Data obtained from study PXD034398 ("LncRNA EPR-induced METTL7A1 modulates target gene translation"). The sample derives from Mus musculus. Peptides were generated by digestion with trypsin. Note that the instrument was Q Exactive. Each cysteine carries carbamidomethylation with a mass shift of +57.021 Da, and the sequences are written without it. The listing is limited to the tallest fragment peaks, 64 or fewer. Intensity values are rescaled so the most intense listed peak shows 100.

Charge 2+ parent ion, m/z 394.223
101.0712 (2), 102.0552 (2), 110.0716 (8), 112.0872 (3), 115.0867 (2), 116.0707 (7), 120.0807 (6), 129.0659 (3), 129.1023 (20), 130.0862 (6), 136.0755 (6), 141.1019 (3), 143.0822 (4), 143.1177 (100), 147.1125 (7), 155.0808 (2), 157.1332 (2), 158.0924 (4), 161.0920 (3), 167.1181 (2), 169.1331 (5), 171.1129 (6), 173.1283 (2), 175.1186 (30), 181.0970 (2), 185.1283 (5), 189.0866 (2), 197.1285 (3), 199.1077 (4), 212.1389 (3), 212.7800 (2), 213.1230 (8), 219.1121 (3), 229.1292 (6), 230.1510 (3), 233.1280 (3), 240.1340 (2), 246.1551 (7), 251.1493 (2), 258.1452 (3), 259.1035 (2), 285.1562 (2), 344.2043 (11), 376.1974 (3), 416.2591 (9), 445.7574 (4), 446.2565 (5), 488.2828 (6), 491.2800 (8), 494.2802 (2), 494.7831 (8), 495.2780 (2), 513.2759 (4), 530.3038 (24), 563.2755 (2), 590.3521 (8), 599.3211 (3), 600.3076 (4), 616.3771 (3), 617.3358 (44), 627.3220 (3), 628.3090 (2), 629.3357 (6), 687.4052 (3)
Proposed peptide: AVSNLQR
Conf.: 0.85
Other contenders: anything else (prob. 0.15)
PTMs: none
Chemical formula: C32H58N12O11
Theoretical neutral mass: 786.4348 Da
Bond coverage: 4 of 6
From protein: LIM and senescent cell antigen-like-containing domain protein (Lims1, Q9D7B2)
Residues: 37-43
Protein's organism: Mus musculus
Observed mass: 786.431 Da
Order taken from the database: A1-V2, L5-Q6
Fragment ions:
Q immonium	101.0712
R-NH3 immonium	112.0872
a2	143.1177
y1-NH3	158.0924
b2	171.1129
y1	175.1186
a3	230.1510
b3-H2O	240.1340
b3	258.1452
y3	416.2591
y4-NH3	513.2759
y4	530.3038
y5-H2O	599.3211
y5-NH3	600.3076
y5	617.3358